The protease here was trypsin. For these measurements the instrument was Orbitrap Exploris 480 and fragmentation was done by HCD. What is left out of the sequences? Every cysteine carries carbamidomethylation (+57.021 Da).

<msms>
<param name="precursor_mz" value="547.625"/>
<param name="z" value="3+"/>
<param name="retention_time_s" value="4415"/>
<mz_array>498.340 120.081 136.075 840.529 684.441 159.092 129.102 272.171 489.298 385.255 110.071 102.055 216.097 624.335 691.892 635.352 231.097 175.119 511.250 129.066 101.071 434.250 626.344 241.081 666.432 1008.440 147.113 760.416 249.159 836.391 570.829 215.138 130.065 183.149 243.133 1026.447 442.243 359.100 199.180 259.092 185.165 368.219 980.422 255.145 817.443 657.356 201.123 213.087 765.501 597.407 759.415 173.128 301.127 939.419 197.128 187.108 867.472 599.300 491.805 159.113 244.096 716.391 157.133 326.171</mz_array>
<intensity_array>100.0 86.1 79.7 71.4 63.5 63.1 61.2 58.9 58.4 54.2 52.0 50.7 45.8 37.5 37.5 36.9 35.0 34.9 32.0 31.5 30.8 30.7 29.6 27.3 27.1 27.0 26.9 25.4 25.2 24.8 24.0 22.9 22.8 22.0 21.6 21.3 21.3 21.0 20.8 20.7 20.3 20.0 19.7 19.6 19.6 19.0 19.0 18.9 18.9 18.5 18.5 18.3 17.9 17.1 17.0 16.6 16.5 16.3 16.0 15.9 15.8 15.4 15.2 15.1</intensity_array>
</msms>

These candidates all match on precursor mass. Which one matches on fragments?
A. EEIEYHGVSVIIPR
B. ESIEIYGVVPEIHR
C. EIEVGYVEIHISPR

Candidate A.

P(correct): 99%
Fragment ions: 175.119 y1 | 272.171 y2 | 385.255 y3 | 498.340 y4 | 597.407 y5 | 684.441 y6 | 840.529 y8 | 489.298 y9++ | 570.829 y10++ | 635.352 y11++ | 691.892 y12++ | 259.092 b2 | 255.145 y2-NH3 | 666.432 y6-H2O | 765.501 y7-H2O | 626.344 y11-H2O++ | 241.081 b2-H2O | 939.419 b8-H2O | 1026.447 b9-H2O | 102.055 a1 | 231.097 a2 | 159.113 internal VS-CO | 187.108 internal VS | 215.138 internal EI-CO | 243.133 internal EI | 301.127 internal YH | 110.071 Imm-H | 136.075 Imm-Y